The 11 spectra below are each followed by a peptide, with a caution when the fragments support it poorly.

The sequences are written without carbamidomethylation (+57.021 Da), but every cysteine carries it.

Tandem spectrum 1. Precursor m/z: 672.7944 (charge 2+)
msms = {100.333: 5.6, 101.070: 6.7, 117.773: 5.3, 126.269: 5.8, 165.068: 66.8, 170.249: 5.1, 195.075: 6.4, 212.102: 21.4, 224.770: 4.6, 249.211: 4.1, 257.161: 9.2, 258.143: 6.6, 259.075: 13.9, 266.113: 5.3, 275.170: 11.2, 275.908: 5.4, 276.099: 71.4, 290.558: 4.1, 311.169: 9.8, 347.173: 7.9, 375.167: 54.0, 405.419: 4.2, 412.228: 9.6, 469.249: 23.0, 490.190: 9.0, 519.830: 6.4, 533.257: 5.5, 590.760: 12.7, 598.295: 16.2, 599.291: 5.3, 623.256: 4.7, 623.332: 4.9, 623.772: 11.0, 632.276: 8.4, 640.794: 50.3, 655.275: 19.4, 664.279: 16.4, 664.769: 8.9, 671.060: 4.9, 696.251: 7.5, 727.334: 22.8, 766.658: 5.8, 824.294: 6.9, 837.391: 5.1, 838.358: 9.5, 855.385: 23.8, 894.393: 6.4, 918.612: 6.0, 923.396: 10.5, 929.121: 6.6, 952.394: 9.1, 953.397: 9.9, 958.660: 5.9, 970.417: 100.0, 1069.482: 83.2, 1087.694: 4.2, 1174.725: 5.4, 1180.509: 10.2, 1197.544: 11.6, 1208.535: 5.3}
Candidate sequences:
- M[Oxidation]QVDQEEGHQK [99%]
PTMs: oxidation on M1 | Molecular formula: C53H85N17O22S | Cleavages seen: 9 of 10 | From protein: Heat shock 70 kDa protein 4L (HSPA4L, O95757) | Species: Homo sapiens | Precursor neutral mass: 1343.574 Da | Stretches of unproven order: Q10-K11
Annotation: 970.417: y8; 1069.482: y9; 276.099: b2; 375.167: b3; 640.794: prec-CH4SO++; 855.385: y7; 469.249: y4; 727.334: y6; 212.102: b2-CH4SO; 664.279: prec-NH3++; 598.295: y5; 259.075: b2-NH3; 590.760: y10-NH3++; 1197.544: y10; 275.170: y2; 1180.509: y10-NH3; 953.397: y8-NH3; 311.169: b3-CH4SO; 412.228: y3; 838.358: y7-NH3; 257.161: y2-H2O; 490.190: b4; 347.173: a3; 101.070: Imm-Q; 258.143: y2-NH3

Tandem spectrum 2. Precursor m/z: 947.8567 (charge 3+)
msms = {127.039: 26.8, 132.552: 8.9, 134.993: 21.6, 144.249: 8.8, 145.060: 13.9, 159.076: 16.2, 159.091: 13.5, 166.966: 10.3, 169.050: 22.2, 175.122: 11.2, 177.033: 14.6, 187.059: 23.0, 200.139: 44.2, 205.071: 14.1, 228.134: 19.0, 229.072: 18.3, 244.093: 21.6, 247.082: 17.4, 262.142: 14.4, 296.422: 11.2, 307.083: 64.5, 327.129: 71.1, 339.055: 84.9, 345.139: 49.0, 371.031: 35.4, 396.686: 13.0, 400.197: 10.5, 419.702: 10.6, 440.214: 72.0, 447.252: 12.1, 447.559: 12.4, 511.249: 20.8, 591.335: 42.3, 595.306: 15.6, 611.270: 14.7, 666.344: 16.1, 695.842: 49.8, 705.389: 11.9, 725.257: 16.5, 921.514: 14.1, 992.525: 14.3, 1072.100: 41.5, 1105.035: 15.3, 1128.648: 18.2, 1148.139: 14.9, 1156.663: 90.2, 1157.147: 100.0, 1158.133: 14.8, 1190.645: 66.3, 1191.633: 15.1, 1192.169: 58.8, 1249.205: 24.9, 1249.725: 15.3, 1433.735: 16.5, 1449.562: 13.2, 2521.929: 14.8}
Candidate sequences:
- DAGTIAGLNVLRIINEPTAAAIAYGLDK picked at isotope +1 [85%]
PTMs: none | Molecular formula: C126H210N34O40 | Cleavages seen: 12 of 27 | From protein: Heat shock cognate 71 kDa protein (HSPA8, P11142) | Species: Homo sapiens | Precursor neutral mass: 2840.548 Da (M+1 peak) | Stretches of unproven order: D1-G3, G7-R12, N15-E16, P17-T18, A20-I22, Y24-L26, D27-K28
Annotation: 1156.663: y22++; 440.214: b5-H2O; 327.129: b4-H2O; 1190.645: y12; 1192.169: y23++; 345.139: b4; 200.139: internal LN-CO; 591.335: b12++; 244.093: b3; 511.249: b6-H2O; 228.134: internal LN; 1433.735: y14; 159.076: a2; 666.344: y6; 595.306: y5; 1148.139: y22-NH3++; 262.142: y2; 992.525: y10; 921.514: y9

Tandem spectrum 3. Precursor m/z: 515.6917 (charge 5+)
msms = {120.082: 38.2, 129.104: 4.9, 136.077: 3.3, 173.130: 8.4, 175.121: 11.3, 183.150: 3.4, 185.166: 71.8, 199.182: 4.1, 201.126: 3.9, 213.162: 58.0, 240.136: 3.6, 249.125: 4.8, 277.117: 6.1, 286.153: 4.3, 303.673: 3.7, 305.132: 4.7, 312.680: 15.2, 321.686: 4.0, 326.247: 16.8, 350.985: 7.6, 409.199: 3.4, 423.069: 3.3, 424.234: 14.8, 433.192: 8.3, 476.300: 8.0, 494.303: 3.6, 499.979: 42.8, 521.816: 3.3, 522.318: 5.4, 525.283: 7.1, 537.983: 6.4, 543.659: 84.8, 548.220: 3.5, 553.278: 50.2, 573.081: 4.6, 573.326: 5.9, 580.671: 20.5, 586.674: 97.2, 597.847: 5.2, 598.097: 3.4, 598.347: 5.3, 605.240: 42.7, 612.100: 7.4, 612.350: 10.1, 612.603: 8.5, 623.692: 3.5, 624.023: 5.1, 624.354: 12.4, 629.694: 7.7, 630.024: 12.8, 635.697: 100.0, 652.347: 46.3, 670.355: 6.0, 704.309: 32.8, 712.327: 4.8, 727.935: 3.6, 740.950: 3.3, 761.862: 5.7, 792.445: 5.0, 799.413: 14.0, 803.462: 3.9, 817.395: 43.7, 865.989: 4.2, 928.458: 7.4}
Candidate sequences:
- EGVREVFEMATRAGLQVRKNKR [90%]
PTMs: none | Molecular formula: C109H188N38O32S | Cleavages seen: 6 of 21 | From protein: Rho-related GTP-binding protein RhoC (RHOC, P08134) | Species: Homo sapiens | Precursor neutral mass: 2573.422 Da | Stretches of unproven order: E1-V6, T11-K21
Annotation: 635.697: y16+++; 586.674: y15+++; 543.659: y14+++; 553.278: b5-H2O; 652.347: b6-H2O; 499.979: y13+++; 120.082: Imm-F; 424.234: b4-H2O; 799.413: b7-H2O; 175.121: y1; 476.300: y12+++; 928.458: b8-H2O; 670.355: b6; 286.153: internal RE; 740.950: y13-NH3++

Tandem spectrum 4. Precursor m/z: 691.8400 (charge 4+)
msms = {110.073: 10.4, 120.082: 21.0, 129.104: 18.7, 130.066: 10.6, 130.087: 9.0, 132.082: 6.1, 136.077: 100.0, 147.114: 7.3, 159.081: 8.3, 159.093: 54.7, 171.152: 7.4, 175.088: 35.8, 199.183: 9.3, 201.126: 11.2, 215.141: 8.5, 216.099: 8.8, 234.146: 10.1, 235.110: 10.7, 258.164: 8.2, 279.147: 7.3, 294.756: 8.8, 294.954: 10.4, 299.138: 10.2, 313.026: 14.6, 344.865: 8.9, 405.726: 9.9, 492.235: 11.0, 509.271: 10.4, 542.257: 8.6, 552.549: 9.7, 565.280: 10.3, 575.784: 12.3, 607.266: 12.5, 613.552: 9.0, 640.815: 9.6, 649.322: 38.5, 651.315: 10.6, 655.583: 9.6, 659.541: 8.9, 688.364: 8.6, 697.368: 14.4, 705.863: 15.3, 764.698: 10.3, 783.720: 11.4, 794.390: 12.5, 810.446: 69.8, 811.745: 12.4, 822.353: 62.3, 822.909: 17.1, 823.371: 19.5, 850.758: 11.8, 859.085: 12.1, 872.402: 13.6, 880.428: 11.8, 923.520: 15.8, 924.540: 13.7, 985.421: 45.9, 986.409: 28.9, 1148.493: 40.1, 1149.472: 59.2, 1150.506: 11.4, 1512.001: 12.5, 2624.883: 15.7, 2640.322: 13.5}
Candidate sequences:
- MGIVHRDLKPENLLYYSQDEESK [90%]
PTMs: none | Molecular formula: C121H190N32O40S | Cleavages seen: 7 of 22 | From protein: Calcium/calmodulin-dependent protein kinase type 1D (CAMK1D, Q8IU85) | Species: Homo sapiens | Precursor neutral mass: 2763.331 Da | Stretches of unproven order: M1-L14, S17-Q18
Annotation: 136.077: Imm-Y; 822.353: y7; 985.421: y8; 1148.493: y9; 129.104: y1-H2O; 607.266: y5; 492.235: y4; 110.073: Imm-H; 234.146: y2; 130.087: y1-NH3; 147.114: y1

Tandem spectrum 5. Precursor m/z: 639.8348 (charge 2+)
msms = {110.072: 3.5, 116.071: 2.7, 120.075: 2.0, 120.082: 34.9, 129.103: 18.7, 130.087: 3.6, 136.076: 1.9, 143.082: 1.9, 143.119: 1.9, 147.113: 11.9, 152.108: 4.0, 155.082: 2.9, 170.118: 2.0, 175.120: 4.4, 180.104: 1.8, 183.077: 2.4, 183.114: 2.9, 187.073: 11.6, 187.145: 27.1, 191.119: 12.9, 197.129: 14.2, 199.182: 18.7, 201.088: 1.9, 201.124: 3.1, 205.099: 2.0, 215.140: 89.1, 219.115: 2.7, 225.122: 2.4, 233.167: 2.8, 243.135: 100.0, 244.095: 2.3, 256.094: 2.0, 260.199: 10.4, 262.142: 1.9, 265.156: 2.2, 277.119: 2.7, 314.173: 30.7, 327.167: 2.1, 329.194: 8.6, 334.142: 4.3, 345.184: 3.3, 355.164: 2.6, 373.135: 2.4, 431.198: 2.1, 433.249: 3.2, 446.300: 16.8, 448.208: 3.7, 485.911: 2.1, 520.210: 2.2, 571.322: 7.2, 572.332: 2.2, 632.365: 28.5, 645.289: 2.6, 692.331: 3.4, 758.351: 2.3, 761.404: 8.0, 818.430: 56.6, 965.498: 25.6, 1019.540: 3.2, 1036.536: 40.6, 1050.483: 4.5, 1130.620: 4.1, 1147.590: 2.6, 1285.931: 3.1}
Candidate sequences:
- LEAFGQ[Deamidated]GESVLK [99%]
PTMs: deamidation on Q6 | Molecular formula: C57H91N13O20 | Cleavages seen: 8 of 11 | From protein: Protein misato homolog 1 (MSTO1, Q9BUK6) | Species: Homo sapiens | Precursor neutral mass: 1277.655 Da | Stretches of unproven order: L1-E2, G7-E8, S9-V10
Annotation: 243.135: b2; 215.140: a2; 818.430: y8; 1036.536: y10; 120.082: Imm-F; 314.173: b3; 632.365: y6; 965.498: y9; 129.103: y1-H2O; 446.300: y4; 191.119: internal AF-CO; 147.113: y1; 187.073: internal GQ[Deamidated]; 260.199: y2; 761.404: y7; 334.142: internal FGQ[Deamidated]; 130.087: y1-NH3; 219.115: internal AF; 225.122: b2-H2O; 373.135: internal GQ[Deamidated]GE; 183.077: internal EA-H2O; 244.095: internal GQ[Deamidated]G; 205.099: internal FG; 201.088: internal EA

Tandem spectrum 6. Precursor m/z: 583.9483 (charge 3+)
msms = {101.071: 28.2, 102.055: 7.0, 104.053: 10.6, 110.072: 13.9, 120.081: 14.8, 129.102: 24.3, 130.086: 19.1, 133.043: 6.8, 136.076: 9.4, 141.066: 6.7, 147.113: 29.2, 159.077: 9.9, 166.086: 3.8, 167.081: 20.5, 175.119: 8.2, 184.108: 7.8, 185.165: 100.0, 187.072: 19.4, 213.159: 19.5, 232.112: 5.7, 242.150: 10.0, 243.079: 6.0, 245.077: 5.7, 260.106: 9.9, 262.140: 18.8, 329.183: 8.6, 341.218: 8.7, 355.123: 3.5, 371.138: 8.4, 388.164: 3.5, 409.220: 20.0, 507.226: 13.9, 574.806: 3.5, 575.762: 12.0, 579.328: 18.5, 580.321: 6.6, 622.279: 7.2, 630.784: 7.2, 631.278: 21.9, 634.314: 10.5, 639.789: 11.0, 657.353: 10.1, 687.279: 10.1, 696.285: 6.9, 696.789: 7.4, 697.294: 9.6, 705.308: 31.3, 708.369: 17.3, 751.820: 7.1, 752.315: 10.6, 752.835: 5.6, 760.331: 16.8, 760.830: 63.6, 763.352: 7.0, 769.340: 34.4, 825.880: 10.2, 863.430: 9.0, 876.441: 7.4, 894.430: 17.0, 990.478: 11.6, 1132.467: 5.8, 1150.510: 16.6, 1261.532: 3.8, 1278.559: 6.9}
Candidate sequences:
- VIQMQCNLERSEDK [99%]
PTMs: only the fixed ones | Molecular formula: C70H120N22O26S2 | Cleavages seen: 11 of 13 | From protein: Nuclear receptor-binding protein 2 (NRBP2, Q9NSY0) | Species: Homo sapiens | Precursor neutral mass: 1748.823 Da | Stretches of unproven order: R10-E12
Annotation: 185.165: a2; 760.830: y12-NH3++; 769.340: y12++; 705.308: y11++; 147.113: y1; 101.071: Imm-Q; 129.102: y1-H2O; 631.278: y10-NH3++; 213.159: b2; 130.086: y1-NH3; 262.140: y2; 760.331: y12-H2O++; 1150.510: y9; 575.762: y9++; 990.478: y8; 639.789: y10++; 104.053: Imm-M; 634.314: y5; 825.880: y13++; 242.150: internal IQ; 260.106: internal QM; 697.294: y11-NH3++ isotope; 341.218: b3; 696.789: y11-NH3++; 876.441: y7; 630.784: y10-H2O++; 102.055: Imm-E; 763.352: y6; 133.043: Imm-C(cam); 245.077: internal ED; 232.112: internal QM-CO; 388.164: internal QMQ

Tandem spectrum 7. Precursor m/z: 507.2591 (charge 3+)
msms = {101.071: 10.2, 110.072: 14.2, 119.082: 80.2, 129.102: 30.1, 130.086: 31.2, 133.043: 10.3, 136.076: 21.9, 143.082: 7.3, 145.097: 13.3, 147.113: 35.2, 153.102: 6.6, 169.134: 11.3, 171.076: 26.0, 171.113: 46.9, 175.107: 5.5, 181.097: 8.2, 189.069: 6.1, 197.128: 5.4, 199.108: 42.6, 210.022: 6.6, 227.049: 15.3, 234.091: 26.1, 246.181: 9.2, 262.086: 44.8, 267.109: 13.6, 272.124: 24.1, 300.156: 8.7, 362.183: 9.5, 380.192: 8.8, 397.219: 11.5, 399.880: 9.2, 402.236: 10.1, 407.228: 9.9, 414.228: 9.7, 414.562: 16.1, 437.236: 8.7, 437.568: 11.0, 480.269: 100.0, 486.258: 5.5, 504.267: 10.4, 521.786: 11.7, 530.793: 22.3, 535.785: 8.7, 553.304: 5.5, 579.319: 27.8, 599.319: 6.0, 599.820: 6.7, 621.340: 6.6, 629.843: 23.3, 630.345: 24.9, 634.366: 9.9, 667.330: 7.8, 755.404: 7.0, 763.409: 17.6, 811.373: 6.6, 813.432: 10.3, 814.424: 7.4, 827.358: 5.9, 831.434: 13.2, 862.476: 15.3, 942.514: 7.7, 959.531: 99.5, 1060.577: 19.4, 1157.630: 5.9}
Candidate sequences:
- TCTPTPVERAPYK [99%]
PTMs: only the fixed ones | Molecular formula: C66H106N18O21S | Cleavages seen: 9 of 12 | From protein: Dihydropyrimidinase (DPYS, Q14117) | Species: Homo sapiens | Precursor neutral mass: 1518.755 Da | Stretches of unproven order: T1-C2, R9-A10, P11-Y12
Annotation: 480.269: y8++; 959.531: y8; 171.113: internal TP-CO; 262.086: b2; 199.108: internal TP; 147.113: y1; 130.086: y1-NH3; 129.102: y1-H2O; 579.319: y10++; 234.091: a2; 630.345: y11++ isotope; 629.843: y11++; 530.793: y9++; 136.076: Imm-Y; 1060.577: y9; 763.409: y6; 862.476: y7; 521.786: y9-H2O++; 169.134: internal PV-CO; 133.043: Imm-C(cam); 634.366: y5; 407.228: y3; 300.156: internal TPT; 181.097: internal TP-H2O; 1157.630: y10; 197.128: internal PV

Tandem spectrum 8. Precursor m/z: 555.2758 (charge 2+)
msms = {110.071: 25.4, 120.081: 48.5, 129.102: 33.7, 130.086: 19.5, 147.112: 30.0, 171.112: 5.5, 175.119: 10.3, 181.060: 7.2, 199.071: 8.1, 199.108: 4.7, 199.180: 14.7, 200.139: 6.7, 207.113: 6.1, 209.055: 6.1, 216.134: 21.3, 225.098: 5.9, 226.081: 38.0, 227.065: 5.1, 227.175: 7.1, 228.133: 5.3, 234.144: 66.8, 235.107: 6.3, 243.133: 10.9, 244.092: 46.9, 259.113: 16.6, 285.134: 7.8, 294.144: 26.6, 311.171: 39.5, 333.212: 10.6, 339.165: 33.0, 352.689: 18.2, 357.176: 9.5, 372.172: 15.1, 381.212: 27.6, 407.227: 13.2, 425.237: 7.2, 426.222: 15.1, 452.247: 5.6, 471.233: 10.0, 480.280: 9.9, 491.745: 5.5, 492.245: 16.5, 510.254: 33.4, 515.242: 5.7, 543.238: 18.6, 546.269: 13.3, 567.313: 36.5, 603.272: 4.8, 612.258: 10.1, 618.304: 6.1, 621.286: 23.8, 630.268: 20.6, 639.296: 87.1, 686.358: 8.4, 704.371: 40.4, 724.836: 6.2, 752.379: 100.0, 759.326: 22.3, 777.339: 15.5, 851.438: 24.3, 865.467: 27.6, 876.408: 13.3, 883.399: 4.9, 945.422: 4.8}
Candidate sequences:
- ENILEEFSK picked at isotope +1 [90%]
PTMs: none | Molecular formula: C49H77N11O18 | Cleavages seen: 7 of 8 | From protein: Heterogeneous nuclear ribonucleoprotein R (HNRNPR, O43390) | Species: Homo sapiens | Precursor neutral mass: 1108.537 Da (M+1 peak) | Stretches of unproven order: E1-N2
Annotation: 752.379: y6; 639.296: y5; 234.144: y2; 120.081: Imm-F; 244.092: b2; 226.081: b2-H2O; 129.102: y1-H2O; 510.254: y4; 339.165: b3-H2O; 147.112: y1; 381.212: y3; 865.467: y7; 621.286: y5-H2O; 216.134: y2-H2O; 130.086: y1-NH3; 492.245: y4-H2O; 199.180: internal IL-CO; 546.269: prec-NH3++; 243.133: internal LE; 357.176: b3; 227.175: internal IL; 200.139: internal NI-CO; 235.107: internal FS; 207.113: internal FS-CO; 452.247: b4-H2O; 228.133: internal NI; 227.065: b2-NH3; 945.422: b8-NH3

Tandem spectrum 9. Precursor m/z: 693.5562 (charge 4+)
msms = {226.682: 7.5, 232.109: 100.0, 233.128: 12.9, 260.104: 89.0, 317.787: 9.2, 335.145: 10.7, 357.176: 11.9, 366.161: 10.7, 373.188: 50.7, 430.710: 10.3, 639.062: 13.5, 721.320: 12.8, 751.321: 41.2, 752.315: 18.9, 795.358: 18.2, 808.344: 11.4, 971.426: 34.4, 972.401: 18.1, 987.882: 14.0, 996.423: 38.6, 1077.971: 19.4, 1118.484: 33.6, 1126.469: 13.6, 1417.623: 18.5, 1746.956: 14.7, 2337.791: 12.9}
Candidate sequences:
- CVLFPYGGCQGN[Deamidated]GNKFYSEKECR [80%]
- CVLFPYGGCQGNGN[Deamidated]KFYSEKECR [5%]
Same sequence; the site is what is uncertain.
From protein: Protein AMBP (AMBP, P02760) | Species: Homo sapiens | Precursor neutral mass: 2770.196 Da
Annotation for the leading candidate: 232.109: a2; 260.104: b2; 373.188: b3; 751.321: y19+++; 996.423: y17++; 971.426: y7; 1118.484: y8; 1077.971: y18++; 1417.623: y11; 795.358: y13++; 987.882: y17-NH3++; 1126.469: y19++; 721.320: y5; 808.344: y6; 335.145: y2

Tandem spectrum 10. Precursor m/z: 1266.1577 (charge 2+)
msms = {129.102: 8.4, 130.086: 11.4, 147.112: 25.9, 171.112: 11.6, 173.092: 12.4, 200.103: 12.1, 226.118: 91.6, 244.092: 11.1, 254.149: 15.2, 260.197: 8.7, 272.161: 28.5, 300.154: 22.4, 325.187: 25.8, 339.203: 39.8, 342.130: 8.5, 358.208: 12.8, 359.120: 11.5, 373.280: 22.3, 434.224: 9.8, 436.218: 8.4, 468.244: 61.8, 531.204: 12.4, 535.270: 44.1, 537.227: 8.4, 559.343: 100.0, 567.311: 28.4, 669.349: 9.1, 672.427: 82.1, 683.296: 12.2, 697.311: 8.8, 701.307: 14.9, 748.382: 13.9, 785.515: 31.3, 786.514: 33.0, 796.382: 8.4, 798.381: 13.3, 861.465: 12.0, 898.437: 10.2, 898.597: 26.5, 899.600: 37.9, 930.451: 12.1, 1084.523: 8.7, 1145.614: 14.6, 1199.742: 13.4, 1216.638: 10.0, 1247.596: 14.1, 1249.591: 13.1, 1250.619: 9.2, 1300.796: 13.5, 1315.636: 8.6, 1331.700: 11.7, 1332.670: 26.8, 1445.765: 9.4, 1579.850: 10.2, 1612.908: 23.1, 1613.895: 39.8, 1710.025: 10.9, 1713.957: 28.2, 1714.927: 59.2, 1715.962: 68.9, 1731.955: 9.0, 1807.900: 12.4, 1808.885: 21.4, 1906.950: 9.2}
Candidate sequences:
- VATAQDDVTGDGTTSN[Deamidated]VLIIGELLK [99%]
PTMs: deamidation on N16 | Molecular formula: C108H183N27O42 | Cleavages seen: 14 of 24 | From protein: T-complex protein 1 subunit zeta-2 (CCT6B, Q92526) | Species: Homo sapiens | Precursor neutral mass: 2530.301 Da | Stretches of unproven order: A4-D7, T9-T13, S15-V17, G21-E22
Annotation: 559.343: y5; 672.427: y6; 1714.927: y17-NH3; 1613.895: y16-NH3; 785.515: y7; 272.161: b3; 1713.957: y17-H2O; 898.597: y8; 147.112: y1; 325.187: b4-H2O; 1612.908: y16-H2O; 300.154: internal IGE; 373.280: y3; 254.149: b3-H2O; 701.307: b7; 1300.796: y12; 1199.742: y11; 173.092: internal AT; 683.296: b7-H2O; 200.103: internal AQ; 171.112: b2; 359.120: internal QDD; 130.086: y1-NH3; 244.092: internal QD; 1216.638: y24++; 1731.955: y17; 260.197: y2; 129.102: y1-H2O

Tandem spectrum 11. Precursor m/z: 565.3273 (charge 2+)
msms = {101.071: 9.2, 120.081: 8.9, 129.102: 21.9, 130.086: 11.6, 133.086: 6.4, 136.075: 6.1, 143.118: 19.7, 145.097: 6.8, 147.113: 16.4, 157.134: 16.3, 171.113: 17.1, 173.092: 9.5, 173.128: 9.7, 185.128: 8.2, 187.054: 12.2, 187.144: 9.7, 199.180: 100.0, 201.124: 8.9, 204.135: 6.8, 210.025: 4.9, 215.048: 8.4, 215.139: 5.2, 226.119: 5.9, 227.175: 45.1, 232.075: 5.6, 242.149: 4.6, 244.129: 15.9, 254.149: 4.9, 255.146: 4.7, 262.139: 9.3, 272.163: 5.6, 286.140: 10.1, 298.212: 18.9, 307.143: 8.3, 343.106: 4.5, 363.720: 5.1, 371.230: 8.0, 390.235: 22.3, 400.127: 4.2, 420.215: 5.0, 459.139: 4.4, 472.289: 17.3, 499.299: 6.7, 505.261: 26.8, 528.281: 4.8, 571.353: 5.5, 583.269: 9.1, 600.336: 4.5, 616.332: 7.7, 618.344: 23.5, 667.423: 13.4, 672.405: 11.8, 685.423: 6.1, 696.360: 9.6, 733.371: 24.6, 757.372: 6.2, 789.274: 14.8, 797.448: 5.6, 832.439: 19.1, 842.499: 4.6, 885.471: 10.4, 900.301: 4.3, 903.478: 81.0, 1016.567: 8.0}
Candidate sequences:
- IIAVDIN[Deamidated]KDK [99%]
PTMs: deamidation on N7 | Molecular formula: C50H88N12O17 | Cleavages seen: 9 of 9 | Precursor neutral mass: 1128.640 Da | Stretches of unproven order: none
Annotation: 199.180: a2; 903.478: y8; 227.175: b2; 505.261: y4; 733.371: y6; 618.344: y5; 390.235: y3; 129.102: y1-H2O; 143.118: internal AV-CO; 832.439: y7; 298.212: b3; 171.113: internal AV; 147.113: y1; 157.134: internal IA-CO; 244.129: y2-H2O; 130.086: y1-NH3; 885.471: y8-H2O; 286.140: internal AVD; 262.139: y2; 185.128: internal IA; 1016.567: y9; 600.336: y5-H2O

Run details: In terms of species, the sample is from Homo sapiens. Digestion of the proteins employed trypsin. Ions fragmented via HCD.